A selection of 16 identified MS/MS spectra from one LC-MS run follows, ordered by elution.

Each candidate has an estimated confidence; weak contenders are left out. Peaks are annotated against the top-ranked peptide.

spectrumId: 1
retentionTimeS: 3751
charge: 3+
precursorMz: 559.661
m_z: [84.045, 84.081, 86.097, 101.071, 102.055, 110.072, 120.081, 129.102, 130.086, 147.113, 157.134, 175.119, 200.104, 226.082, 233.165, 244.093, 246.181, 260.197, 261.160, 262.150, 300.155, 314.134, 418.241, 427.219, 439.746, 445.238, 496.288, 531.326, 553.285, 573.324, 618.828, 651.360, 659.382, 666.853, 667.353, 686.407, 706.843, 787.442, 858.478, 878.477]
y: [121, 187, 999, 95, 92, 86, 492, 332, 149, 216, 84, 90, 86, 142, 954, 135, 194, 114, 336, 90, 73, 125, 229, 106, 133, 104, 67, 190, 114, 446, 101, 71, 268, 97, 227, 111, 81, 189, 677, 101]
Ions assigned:
147.113: y1
260.197: y2
573.324: y5
686.407: y6
651.360: b7
878.477: b9
439.746: b9^2
496.288: b10^2
129.102: y1-H2O
130.086: y1-NH3
314.134: internal PSE
427.219: internal LPSE
84.045: immonium E-H2O
84.081: immonium K-NH3
86.097: immonium L/I
102.055: immonium E
110.072: immonium H
Putative peptide: KGHIAGSINLLPSEIK (90%)
Monoisotopic mass: 1675.9621 Da | Intensity explained: 41% | Residues the ladder does not order: K1-S7, I8-N9, P12-E14
Another precursor seems to contribute: FIAQQLGVSR (2+, m/z 559.82): y1 175.119, b2 261.160, y2 262.150, y4 418.241, y5 531.326, y6 659.382, y7 787.442, y8 858.478

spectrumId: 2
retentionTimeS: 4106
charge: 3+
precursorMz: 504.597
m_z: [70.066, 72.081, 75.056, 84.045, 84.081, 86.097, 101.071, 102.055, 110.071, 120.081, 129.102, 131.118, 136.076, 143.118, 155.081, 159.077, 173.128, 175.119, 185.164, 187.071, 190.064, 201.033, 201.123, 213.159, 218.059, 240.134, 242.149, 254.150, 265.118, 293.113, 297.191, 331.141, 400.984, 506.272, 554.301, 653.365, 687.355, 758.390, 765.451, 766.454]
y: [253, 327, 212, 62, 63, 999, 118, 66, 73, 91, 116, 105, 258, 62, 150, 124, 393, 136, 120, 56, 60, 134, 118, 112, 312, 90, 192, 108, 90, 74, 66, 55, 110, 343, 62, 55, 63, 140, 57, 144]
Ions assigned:
175.119: y1
687.355: y5
758.390: y6
506.272: y9^2
218.059: b2
331.141: b3
190.064: a2
155.081: internal PG
185.164: internal IV-CO
213.159: internal IV
254.150: internal PGV
70.066: immonium P
72.081: immonium V
84.045: immonium E-H2O
86.097: immonium L/I
102.055: immonium E
110.071: immonium H
120.081: immonium F
Putative peptide: GC[Carbamidomethyl]IVAPGVAEFHVR (90%)
Monoisotopic mass: 1510.7715 Da | Intensity explained: 56% | Residues the ladder does not order: G1-C2, V4-A5, P6-V8, E10-V13

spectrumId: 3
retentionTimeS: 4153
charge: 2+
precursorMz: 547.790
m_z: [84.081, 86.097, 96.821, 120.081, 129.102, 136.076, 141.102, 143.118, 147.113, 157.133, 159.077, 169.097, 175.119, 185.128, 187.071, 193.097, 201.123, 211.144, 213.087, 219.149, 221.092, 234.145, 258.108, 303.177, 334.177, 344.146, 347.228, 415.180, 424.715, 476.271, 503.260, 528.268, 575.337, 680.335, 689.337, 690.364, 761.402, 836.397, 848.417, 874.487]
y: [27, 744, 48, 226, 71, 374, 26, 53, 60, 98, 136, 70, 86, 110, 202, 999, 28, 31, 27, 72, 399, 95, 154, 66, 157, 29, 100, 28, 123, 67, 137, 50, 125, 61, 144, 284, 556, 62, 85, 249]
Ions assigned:
147.113: y1
234.145: y2
347.228: y3
476.271: y4
575.337: y5
690.364: y6
761.402: y7
874.487: y8
221.092: b2
334.177: b3
129.102: y1-H2O
193.097: a2
157.133: internal LA-CO
159.077: internal AD-CO
185.128: internal LA
187.071: internal AD
201.123: internal LS
344.146: internal DVE
415.180: internal ADVE
84.081: immonium K-NH3
86.097: immonium L/I
136.076: immonium Y
Putative peptide: GYLADVELSK (99%)
Monoisotopic mass: 1093.5655 Da | Intensity explained: 76% | Residues the ladder does not order: G1-Y2

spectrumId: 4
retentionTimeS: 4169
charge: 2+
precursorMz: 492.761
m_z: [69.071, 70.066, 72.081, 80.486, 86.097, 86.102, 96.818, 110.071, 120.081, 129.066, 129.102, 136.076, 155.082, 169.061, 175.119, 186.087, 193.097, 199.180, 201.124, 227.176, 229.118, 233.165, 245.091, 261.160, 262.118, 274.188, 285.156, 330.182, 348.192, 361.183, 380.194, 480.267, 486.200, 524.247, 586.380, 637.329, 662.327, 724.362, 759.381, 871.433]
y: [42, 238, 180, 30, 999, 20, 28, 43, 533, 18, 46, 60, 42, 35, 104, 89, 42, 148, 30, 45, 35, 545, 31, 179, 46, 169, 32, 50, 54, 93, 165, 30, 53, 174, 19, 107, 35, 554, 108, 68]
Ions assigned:
175.119: y1
361.183: y3
524.247: y4
637.329: y5
724.362: y6
871.433: y7
261.160: b2
348.192: b3
330.182: b3-H2O
233.165: a2
201.124: internal SL
86.097: immonium L/I
120.081: immonium F
136.076: immonium Y
Putative peptide: IFSLYGER (99%)
Monoisotopic mass: 983.5076 Da | Intensity explained: 67% | Residues the ladder does not order: G6-E7

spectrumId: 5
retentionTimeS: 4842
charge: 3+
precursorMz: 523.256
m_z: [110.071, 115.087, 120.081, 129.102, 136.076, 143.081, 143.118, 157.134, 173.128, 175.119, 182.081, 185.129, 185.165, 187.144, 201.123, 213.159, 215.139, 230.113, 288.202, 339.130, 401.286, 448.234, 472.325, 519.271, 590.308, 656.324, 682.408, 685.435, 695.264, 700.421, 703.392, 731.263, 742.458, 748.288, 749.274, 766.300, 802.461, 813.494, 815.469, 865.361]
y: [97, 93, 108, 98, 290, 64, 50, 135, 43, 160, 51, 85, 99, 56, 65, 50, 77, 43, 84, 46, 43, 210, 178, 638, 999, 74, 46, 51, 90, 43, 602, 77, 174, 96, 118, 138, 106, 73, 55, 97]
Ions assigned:
175.119: y1
288.202: y2
448.234: y3
519.271: y4
590.308: y5
703.392: y6
802.461: y7
695.264: b7
766.300: b8
865.361: b9
748.288: b8-H2O
749.274: b8-NH3
115.087: internal AA-CO
143.081: internal AA
157.134: internal LA-CO
185.129: internal LA
185.165: internal VL-CO
213.159: internal VL
230.113: internal SAA
136.076: immonium Y
Putative peptide: NGSDYSAAVLAAC[Carbamidomethyl]LR (99%)
Monoisotopic mass: 1566.7460 Da | Intensity explained: 74% | Residues the ladder does not order: N1-A7

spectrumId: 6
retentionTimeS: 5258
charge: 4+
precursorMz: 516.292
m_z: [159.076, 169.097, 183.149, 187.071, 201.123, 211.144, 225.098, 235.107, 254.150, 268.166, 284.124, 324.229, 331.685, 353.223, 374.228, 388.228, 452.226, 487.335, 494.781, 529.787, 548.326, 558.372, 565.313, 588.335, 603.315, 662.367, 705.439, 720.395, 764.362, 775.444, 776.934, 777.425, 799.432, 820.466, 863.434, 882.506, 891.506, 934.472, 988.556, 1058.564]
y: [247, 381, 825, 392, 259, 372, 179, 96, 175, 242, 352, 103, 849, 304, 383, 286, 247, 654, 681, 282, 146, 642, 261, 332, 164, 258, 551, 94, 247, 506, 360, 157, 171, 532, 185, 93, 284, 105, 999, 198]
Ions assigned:
487.335: y4
558.372: y5
705.439: y6
353.223: y6^2
820.466: y7
891.506: y8
988.556: y9
494.781: y9^2
720.395: y13^2
776.934: y14^2
588.335: y16^3
187.071: b2
159.076: a2
169.097: internal PA
183.149: internal LP-CO
201.123: internal LS
211.144: internal LP
225.098: internal SH
284.124: internal PAD
324.229: internal LPL
452.226: internal LSHN
Putative peptide: ADLPLLSHNLPADFAALRK (99%)
Monoisotopic mass: 2061.1371 Da | Intensity explained: 65% | Residues the ladder does not order: A1-D2, P4-L5, S7-L10, A16-K19

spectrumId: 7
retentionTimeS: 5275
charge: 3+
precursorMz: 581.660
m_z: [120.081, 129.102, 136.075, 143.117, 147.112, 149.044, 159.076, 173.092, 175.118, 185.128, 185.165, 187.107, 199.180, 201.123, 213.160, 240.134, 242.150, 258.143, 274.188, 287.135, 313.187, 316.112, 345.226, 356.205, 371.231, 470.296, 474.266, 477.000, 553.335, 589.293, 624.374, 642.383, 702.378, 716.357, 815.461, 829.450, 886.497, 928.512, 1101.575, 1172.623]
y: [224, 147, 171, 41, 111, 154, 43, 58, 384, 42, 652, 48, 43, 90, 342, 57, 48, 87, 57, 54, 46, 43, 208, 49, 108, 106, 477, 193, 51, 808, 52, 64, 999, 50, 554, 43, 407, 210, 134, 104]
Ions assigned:
175.118: y1
274.188: y2
345.226: y3
474.266: y4
589.293: y5
702.378: y6
815.461: y7
886.497: y8
1101.575: y10
1172.623: y11
213.160: b2
371.231: b4
470.296: b5
642.383: b7
928.512: b10
553.335: b6-H2O
624.374: b7-H2O
185.165: a2
159.076: internal TG
173.092: internal TA
185.128: internal AL
201.123: internal VT
240.134: internal VTG-H2O
258.143: internal VTG
287.135: internal ASQ
313.187: internal QAL
316.112: internal DEA
Putative peptide: IVTGVTASQALLDEAVR (99%)
Monoisotopic mass: 1741.9574 Da | Intensity explained: 83% | Residues the ladder does not order: I1-V2, T3-G4, S8-Q9

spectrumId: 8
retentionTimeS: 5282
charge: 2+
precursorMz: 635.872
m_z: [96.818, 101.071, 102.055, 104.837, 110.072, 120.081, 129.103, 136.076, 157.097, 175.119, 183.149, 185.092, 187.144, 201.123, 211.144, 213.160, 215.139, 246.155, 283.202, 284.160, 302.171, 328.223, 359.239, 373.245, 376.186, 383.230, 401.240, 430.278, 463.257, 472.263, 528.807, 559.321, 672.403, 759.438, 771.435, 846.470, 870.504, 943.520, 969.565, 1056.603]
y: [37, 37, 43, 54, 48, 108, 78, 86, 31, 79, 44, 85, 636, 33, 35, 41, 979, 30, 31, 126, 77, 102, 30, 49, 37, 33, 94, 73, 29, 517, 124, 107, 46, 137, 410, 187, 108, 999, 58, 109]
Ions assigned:
175.119: y1
246.155: y2
359.239: y3
430.278: y4
559.321: y5
672.403: y6
759.438: y7
846.470: y8
943.520: y9
472.263: y9^2
1056.603: y10
528.807: y10^2
215.139: b2
328.223: b3
463.257: y9-H2O^2
187.144: a2
157.097: internal PS-CO
183.149: internal LP-CO
185.092: internal PS
201.123: internal SI
211.144: internal LP
102.055: immonium E
Putative peptide: TLLPSSIEALAR (99%)
Monoisotopic mass: 1269.7293 Da | Intensity explained: 75% | Residues the ladder does not order: T1-L2

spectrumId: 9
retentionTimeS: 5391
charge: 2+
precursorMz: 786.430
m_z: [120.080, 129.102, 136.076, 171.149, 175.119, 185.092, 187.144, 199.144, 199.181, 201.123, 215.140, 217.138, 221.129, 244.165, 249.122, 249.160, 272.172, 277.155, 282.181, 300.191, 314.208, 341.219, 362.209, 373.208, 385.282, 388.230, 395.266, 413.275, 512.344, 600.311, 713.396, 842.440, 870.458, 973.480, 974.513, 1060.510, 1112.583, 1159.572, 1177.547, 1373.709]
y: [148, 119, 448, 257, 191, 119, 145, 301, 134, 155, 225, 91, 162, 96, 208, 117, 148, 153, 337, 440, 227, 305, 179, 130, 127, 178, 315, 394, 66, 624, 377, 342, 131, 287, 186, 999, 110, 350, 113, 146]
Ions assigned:
175.119: y1
388.230: y3
600.311: y5
713.396: y6
842.440: y7
973.480: y8
1060.510: y9
1159.572: y10
1373.709: y12
199.144: b2
300.191: b3
413.275: b4
512.344: b5
282.181: b3-H2O
395.266: b4-H2O
171.149: a2
385.282: a4
187.144: internal TL-CO
201.123: internal VT
215.140: internal TL
314.208: internal VTL
Putative peptide: VVTLVSMELPDNVR (99%)
Monoisotopic mass: 1570.8389 Da | Intensity explained: 68% | Residues the ladder does not order: P10-D11, N12-V13
Another precursor seems to contribute: TFLVEIGTEELPPK (2+, m/z 786.93): y2 244.165, b2 249.122, y3 341.219, b3 362.209, y8 870.458, y10 1112.583

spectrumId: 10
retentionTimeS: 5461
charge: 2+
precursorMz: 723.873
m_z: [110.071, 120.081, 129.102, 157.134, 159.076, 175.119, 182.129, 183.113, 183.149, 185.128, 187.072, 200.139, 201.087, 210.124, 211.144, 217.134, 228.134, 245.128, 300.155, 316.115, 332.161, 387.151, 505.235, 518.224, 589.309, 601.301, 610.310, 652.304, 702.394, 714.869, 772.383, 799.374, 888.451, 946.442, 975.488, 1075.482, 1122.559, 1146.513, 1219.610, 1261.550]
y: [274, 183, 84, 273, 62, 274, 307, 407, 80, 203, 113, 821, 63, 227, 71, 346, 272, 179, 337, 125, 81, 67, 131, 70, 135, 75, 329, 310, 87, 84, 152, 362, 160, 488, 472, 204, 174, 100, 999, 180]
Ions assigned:
175.119: y1
589.309: y4
702.394: y5
888.451: y7
975.488: y8
1122.559: y9
1219.610: y10
610.310: y10^2
228.134: b2
601.301: y10-H2O^2
210.124: b2-H2O
200.139: a2
714.869: p-H2O^2
159.076: internal GE-CO
187.072: internal GE
217.134: internal PF-CO
245.128: internal PF
332.161: internal PFS
518.224: internal PFSGE
120.081: immonium F
Putative peptide: QVPFSGEIWIDR (99%)
Monoisotopic mass: 1445.7303 Da | Intensity explained: 55% | Residues the ladder does not order: Q1-V2, G6-E7, W9-D11
Another precursor seems to contribute: LADAEFFFNTDR (2+, m/z 723.34): b2 185.128, b3 300.155, y4 505.235, y5 652.304, y6 799.374, y7 946.442, y8 1075.482, y9 1146.513, y10 1261.550

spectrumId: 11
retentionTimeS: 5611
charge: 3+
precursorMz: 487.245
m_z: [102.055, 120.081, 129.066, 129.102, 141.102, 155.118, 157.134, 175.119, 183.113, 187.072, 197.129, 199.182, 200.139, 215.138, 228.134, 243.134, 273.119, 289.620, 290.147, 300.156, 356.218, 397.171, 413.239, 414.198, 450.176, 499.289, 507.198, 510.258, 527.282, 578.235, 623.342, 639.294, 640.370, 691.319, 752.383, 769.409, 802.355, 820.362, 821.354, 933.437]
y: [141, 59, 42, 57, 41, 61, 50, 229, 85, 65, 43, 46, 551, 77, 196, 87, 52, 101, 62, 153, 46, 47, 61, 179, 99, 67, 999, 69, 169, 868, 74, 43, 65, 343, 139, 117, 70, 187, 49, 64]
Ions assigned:
175.119: y1
290.147: y2
450.176: y3
507.198: y4
578.235: y5
289.620: y5^2
691.319: y6
820.362: y7
228.134: b2
414.198: b4
527.282: b5
640.370: b6
769.409: b7
273.119: y2-NH3
802.355: y7-H2O
397.171: b4-NH3
510.258: b5-NH3
623.342: b6-NH3
752.383: b7-NH3
200.139: a2
499.289: a5
129.066: internal AG
187.072: internal GE
215.138: internal EI-CO
243.134: internal EI
300.156: internal IGE
356.218: internal EIL
413.239: internal IGEI
102.055: immonium E
Putative peptide: NIGEILELAGC[Carbamidomethyl]DR (99%)
Monoisotopic mass: 1458.7137 Da | Intensity explained: 90% | Residues the ladder does not order: N1-I2, G3-E4

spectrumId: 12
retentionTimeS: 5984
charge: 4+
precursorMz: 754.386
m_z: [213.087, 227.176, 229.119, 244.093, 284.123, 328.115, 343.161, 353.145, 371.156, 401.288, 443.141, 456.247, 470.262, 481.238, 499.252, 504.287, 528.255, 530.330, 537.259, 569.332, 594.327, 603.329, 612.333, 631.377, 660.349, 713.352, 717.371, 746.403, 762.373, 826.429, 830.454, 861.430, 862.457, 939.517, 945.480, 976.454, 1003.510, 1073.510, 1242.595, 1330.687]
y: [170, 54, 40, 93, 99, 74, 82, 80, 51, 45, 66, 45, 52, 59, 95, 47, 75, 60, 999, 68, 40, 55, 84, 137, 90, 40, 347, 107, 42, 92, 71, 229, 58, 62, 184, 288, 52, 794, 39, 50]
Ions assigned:
401.288: y3
530.330: y4
631.377: y5
746.403: y6
861.430: y7
976.454: y8
1073.510: y9
537.259: y9^2
227.176: b2
470.262: b4
569.332: b5
826.429: b8
939.517: b9
1330.687: b12
528.255: y9-H2O^2
213.087: internal PD
229.119: internal ID
244.093: internal DQ
284.123: internal PDA
328.115: internal PDD
343.161: internal DQV
371.156: internal PDAS
443.141: internal PDDD
456.247: internal IDQV
Putative peptide: LIDQVEGALYEVKPDASIPDDDTELLR (99%)
Monoisotopic mass: 3013.5132 Da | Intensity explained: 74% | Residues the ladder does not order: D3-Q4, E6-A8, Y10-V12, K13-I18, L25-R27

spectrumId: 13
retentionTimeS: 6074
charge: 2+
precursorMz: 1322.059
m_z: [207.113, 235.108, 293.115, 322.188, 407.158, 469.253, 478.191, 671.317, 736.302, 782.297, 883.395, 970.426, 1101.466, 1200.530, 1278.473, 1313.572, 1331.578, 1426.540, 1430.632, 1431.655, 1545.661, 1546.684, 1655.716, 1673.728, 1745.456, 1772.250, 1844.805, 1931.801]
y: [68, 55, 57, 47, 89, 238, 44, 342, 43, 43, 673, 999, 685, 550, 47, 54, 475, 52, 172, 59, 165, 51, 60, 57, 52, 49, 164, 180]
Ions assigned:
322.188: y2
469.253: y3
671.317: y5
883.395: y7
970.426: y8
1101.466: y9
1200.530: y10
1331.578: y11
1430.632: y12
1545.661: y13
1673.728: y14
1844.805: y16
1931.801: y17
235.108: b2
478.191: b4
782.297: b7-NH3
1426.540: b13-NH3
207.113: a2
1313.572: p-NH3^2
293.115: internal YE
407.158: internal YEN
Putative peptide: AYENSFSGNQDVMVMSPDSDFFR (99%)
Monoisotopic mass: 2642.1054 Da | Intensity explained: 94% | Residues the ladder does not order: A1-Y2, E3-N4, S5-F6, G8-N9, P17-D18, S19-D20, F22-R23

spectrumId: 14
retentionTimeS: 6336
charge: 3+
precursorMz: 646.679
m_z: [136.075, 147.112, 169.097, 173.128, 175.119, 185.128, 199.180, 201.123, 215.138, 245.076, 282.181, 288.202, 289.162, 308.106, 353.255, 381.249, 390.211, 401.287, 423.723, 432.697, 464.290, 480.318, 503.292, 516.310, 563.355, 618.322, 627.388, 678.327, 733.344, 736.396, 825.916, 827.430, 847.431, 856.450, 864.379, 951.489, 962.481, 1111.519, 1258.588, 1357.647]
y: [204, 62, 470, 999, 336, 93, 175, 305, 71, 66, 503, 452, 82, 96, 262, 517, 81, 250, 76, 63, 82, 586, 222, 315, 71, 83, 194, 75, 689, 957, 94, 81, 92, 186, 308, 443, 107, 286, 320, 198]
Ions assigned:
175.119: y1
288.202: y2
401.287: y3
516.310: y4
736.396: y6
951.489: y8
1111.519: y9
1258.588: y10
1357.647: y11
201.123: b2
847.431: y7-NH3
423.723: y7-H2O^2
464.290: b5-H2O
563.355: b6-H2O
173.128: a2
169.097: internal PA
185.128: internal AL
282.181: internal PAL
308.106: internal FC[Carbamidomethyl]
381.249: internal VPAL
480.318: internal PALVV
627.388: internal PALVVF
136.075: immonium Y
Putative peptide: TVPALVVFC[Carbamidomethyl]SQGYDIIR (99%)
Monoisotopic mass: 1937.0081 Da | Intensity explained: 74% | Residues the ladder does not order: T1-V2, P3-V6, S10-Q11, G12-Y13

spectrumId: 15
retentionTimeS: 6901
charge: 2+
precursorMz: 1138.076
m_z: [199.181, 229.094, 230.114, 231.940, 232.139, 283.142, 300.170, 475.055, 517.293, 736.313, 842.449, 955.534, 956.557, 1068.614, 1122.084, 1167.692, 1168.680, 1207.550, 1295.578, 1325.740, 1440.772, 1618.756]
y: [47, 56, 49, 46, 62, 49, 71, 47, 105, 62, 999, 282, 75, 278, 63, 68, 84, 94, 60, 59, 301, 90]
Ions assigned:
232.139: y2
517.293: y4
842.449: y7
955.534: y8
1068.614: y9
1167.692: y10
1325.740: y12
1440.772: y13
1207.550: b11
283.142: b3-H2O
Putative peptide: VNSFC[Carbamidomethyl]NIDSAVLLPEVWVGR (90%)
Monoisotopic mass: 2274.1467 Da | Intensity explained: 75% | Residues the ladder does not order: V1-I7, S9-A10, P14-V16, W17-V18, G19-R20

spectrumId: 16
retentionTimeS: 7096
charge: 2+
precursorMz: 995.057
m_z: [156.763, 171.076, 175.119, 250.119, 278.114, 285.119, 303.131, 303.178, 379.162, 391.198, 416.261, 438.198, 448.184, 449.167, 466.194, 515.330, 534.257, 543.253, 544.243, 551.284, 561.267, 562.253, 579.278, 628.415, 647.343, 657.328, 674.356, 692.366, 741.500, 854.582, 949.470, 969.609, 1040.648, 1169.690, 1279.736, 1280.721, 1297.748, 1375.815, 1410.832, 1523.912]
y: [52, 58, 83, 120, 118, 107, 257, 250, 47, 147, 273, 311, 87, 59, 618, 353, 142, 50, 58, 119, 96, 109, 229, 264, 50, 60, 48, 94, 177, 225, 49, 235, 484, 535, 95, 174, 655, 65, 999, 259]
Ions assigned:
175.119: y1
303.178: y3
416.261: y4
515.330: y5
628.415: y6
741.500: y7
854.582: y8
969.609: y9
1040.648: y10
1169.690: y11
1297.748: y12
1410.832: y13
1523.912: y14
303.131: b3
466.194: b4
579.278: b5
692.366: b6
949.470: b8
1279.736: y12-H2O
1280.721: y12-NH3
171.076: b2-H2O
285.119: b3-H2O
448.184: b4-H2O
449.167: b4-NH3
561.267: b5-H2O
562.253: b5-NH3
674.356: b6-H2O
438.198: a4
551.284: a5
250.119: internal NY-CO
278.114: internal NY
379.162: internal TNY
391.198: internal NYI
Putative peptide: STNYILQEADLLIVLGAR (99%)
Monoisotopic mass: 1988.0942 Da | Intensity explained: 94% | Residues the ladder does not order: S1-N3, G16-A17

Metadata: Sample origin: Escherichia coli. Benchmark for protein-based stable isotope probing (Protein-SIP) algorithms. Escherichia coli was grown to near-complete labeling on M9 glucose in which 1% or 10% of the glucose was single-carbon (13C2) or fully labeled (13C1-6) 13C glucose, in triplicate cultures. Labeled cells were then mixed with unlabeled cells at fixed ratios (50% to 99% unlabeled) to test quantification of partial labeling. Digestion was done with trypsin. The fragmentation method was HCD, and the measurements were made on Q Exactive Plus.